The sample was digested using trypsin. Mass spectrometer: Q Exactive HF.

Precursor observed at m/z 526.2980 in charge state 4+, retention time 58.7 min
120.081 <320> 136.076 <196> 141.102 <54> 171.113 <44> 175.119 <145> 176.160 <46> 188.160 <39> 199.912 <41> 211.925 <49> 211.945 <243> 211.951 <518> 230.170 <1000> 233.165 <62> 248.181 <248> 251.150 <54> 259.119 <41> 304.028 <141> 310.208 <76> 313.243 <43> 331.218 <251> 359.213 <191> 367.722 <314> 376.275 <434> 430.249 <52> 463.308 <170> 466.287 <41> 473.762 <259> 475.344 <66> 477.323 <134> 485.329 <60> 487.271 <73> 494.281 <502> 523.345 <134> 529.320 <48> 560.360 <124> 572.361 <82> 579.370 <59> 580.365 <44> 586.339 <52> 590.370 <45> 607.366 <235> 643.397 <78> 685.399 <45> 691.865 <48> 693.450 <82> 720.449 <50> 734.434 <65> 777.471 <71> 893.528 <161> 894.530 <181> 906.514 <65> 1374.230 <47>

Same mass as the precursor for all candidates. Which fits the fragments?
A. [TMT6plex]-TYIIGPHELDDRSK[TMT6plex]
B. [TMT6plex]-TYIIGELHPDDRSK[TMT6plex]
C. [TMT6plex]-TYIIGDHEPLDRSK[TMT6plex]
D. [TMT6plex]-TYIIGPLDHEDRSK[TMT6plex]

[TMT6plex]-TYIIGELHPDDRSK[TMT6plex], candidate B. Match counts for b and y ions: 11 for A, 13 for B, 11 for C and 11 for D.

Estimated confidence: 99%
Peaks accounted for: 230.17 (tag ion), 494.28 (b2), 376.28 (y1), 367.72 (y4 2+), 473.76 (y6 2+), 331.22 (b1), 607.37 (b3), 136.08 (immonium Y), 359.21 (y4-NH3 2+), 463.31 (y2), 310.21 (y3 2+), 777.47 (b5), 734.43 (y4), 906.51 (b6), 579.37 (a3), 720.45 (b4), 691.87 (y10 2+), 466.29 (a2)